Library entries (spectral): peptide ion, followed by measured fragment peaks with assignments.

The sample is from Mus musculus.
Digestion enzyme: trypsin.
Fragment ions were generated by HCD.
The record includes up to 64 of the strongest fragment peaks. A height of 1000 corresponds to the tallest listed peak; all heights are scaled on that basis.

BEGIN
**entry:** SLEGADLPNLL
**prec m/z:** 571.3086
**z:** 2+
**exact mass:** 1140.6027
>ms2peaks
1) (84.081 26)
2) (86.094 39)
3) (86.097 1000) <imm L/I>
4) (86.348 21)
5) (87.056 33) <imm N>
6) (102.055 43) <imm E>
7) (103.771 21)
8) (110.132 27)
9) (120.081 180)
10) (121.876 26)
11) (129.102 38)
12) (130.050 22)
13) (132.102 137) <y1>
14) (136.076 48)
15) (173.129 403) <a2>
16) (191.400 24)
17) (201.123 191) <b2>
18) (207.733 38)
19) (207.743 581)
20) (212.103 266) <int(PN)>
21) (218.679 24)
22) (228.135 26) <int(NL)>
23) (243.134 30) <int(LE)>
24) (244.095 23) <int(GAD)>
25) (245.186 49) <y2>
26) (280.164 26)
27) (286.141 36)
28) (300.070 24)
29) (303.292 220)
30) (325.187 105) <int(LPN)>
31) (355.125 31)
32) (369.177 119) <b4-H2O>
33) (373.134 85) <int(EGAD)>
34) (387.188 31) <b4>
35) (439.254 102) <y4-NH3>
36) (440.216 31) <b5-H2O>
37) (456.282 124) <y4>
38) (468.387 25)
39) (555.237 72) <b6-H2O>
40) (573.253 37) <b6>
41) (605.372 24)
42) (686.336 134) <b7>
43) (752.392 24)
44) (777.259 25)
END
Confidence: firm, 99%

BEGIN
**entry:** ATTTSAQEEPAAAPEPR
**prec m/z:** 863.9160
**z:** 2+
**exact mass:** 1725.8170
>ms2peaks
1) (147.113 38)
2) (168.065 30)
3) (173.092 27) <b2>
4) (175.119 39) <y1>
5) (178.220 97)
6) (178.230 307)
7) (185.092 101) <int(TT-H2O)>
8) (190.053 27)
9) (203.102 25) <int(TT)>
10) (204.086 29)
11) (227.102 25) <int(EP)>
12) (256.129 117) <b3-H2O>
13) (272.171 306) <y2>
14) (319.095 67)
15) (321.091 39)
16) (339.166 31)
17) (357.176 76) <b4-H2O>
18) (373.208 477)
19) (390.133 103)
20) (391.135 131)
21) (392.129 162)
22) (396.188 28)
23) (408.188 88)
24) (426.199 68)
25) (444.209 61) <b5-H2O>
26) (479.227 32)
27) (497.238 75)
28) (498.268 316) <y4>
29) (515.245 31) <b6-H2O>
30) (569.302 187) <y5>
31) (640.339 62) <y6>
32) (667.817 27) <y13-H2O 2+>
33) (712.198 34)
34) (755.223 25)
35) (777.389 77)
36) (781.361 27)
37) (786.250 91)
38) (797.409 130)
39) (799.409 328)
40) (804.258 95)
41) (808.430 1000) <y8>
42) (821.349 25)
43) (823.325 39)
44) (828.264 68)
45) (834.287 29)
46) (846.279 112)
47) (846.412 34)
48) (849.450 27)
49) (919.465 25) <y9-H2O>
50) (937.475 324) <y9>
51) (1039.501 26)
52) (1048.502 31) <y10-H2O>
53) (1066.515 450) <y10>
54) (1176.560 59) <y11-H2O>
55) (1177.548 155) <y11-NH3>
56) (1194.573 450) <y11>
57) (1230.562 24)
58) (1265.611 353) <y12>
59) (1335.618 32) <y13-NH3>
60) (1352.638 291) <y13>
61) (1360.591 37)
62) (1361.613 30)
63) (1362.594 29)
64) (1453.689 85) <y14>
END
Confidence: firm, 99%

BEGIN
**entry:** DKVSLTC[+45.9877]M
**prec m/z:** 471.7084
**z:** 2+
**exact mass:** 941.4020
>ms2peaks
1) (143.082 39)
2) (147.113 89)
3) (150.058 1000) <y1>
4) (154.050 146)
5) (156.066 77)
6) (171.076 105)
7) (173.128 61) <int(SL-CO)>
8) (175.054 44)
9) (178.228 38)
10) (185.165 73)
11) (188.038 292)
12) (201.123 78) <int(SL)>
13) (209.092 42)
14) (215.139 40) <int(LT)>
15) (221.117 39)
16) (223.057 161) <int(TC[+45.9877]-CO)>
17) (226.118 186) <b2-H2O>
18) (235.074 89)
19) (244.129 176) <b2>
20) (251.052 611) <int(TC[+45.9877])>
21) (256.165 48)
22) (282.029 49)
23) (282.181 61)
24) (284.161 54) <int(SLT-H2O)>
25) (299.055 532) <y2>
26) (299.681 41)
27) (302.171 66) <int(SLT)>
28) (325.187 120) <b3-H2O>
29) (327.166 68)
30) (339.203 43)
31) (343.198 178) <b3>
32) (357.213 43)
33) (383.229 65)
34) (400.103 67) <y3>
35) (401.239 69) <int(VSLT)>
36) (409.211 43)
37) (419.225 48)
38) (426.234 92)
39) (430.230 132) <b4>
40) (433.156 43)
41) (444.245 92)
42) (456.282 58)
43) (466.214 65)
44) (483.224 46)
45) (492.194 63)
46) (495.254 41)
47) (513.270 55)
48) (515.319 55) <a5>
49) (525.304 68) <b5-H2O>
50) (539.319 62)
51) (539.766 59)
52) (543.313 193) <b5>
53) (545.292 46)
54) (557.329 45)
55) (565.285 39)
56) (593.244 38)
57) (608.340 72)
58) (616.365 48) <a6>
59) (619.340 47)
60) (626.351 307) <b6-H2O>
61) (644.361 205) <b6>
62) (775.347 93) <b7-H2O>
63) (793.358 105) <b7>
64) (829.443 65)
END
Confidence: firm, 99%

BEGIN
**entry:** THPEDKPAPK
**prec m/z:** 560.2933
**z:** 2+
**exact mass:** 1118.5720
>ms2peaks
1) (158.964 610)
2) (166.061 40)
3) (167.093 59)
4) (175.119 19)
5) (178.227 44)
6) (195.087 144)
7) (211.119 60) <a2>
8) (221.103 29) <b2-H2O>
9) (222.087 122)
10) (239.114 714) <b2>
11) (244.166 64) <y2>
12) (253.093 17)
13) (272.172 221)
14) (279.161 48)
15) (336.675 320)
16) (342.130 10) <int(PED)>
17) (401.178 30)
18) (409.194 19)
19) (412.255 82) <y4>
20) (441.240 68) <y8 2+>
21) (444.877 30)
22) (445.208 31)
23) (470.225 29) <int(PEDK)>
24) (509.768 44) <y9 2+>
25) (516.902 43)
26) (517.236 19)
27) (517.572 10)
28) (522.758 19)
29) (531.763 32)
30) (532.258 45)
31) (533.901 17)
32) (539.906 22)
33) (540.235 16)
34) (540.351 56) <y5>
35) (540.768 84)
36) (542.232 31)
37) (547.908 40)
38) (548.240 102)
39) (548.571 101)
40) (548.903 35)
41) (551.286 17) <precursor-H2O 2+>
42) (553.912 302)
43) (554.245 264)
44) (554.579 173)
45) (580.196 39)
46) (598.209 79)
47) (630.259 16)
48) (638.315 67) <int(PEDKPA)>
49) (639.264 22)
50) (655.377 25) <y6>
51) (681.285 19)
52) (689.791 23)
53) (694.782 56)
54) (703.786 97)
55) (784.420 20) <y7>
56) (863.464 33) <y8-H2O>
57) (876.417 31) <b8>
58) (881.472 1000) <y8>
59) (988.389 31)
60) (1006.396 78)
END
Confidence: firm, 99%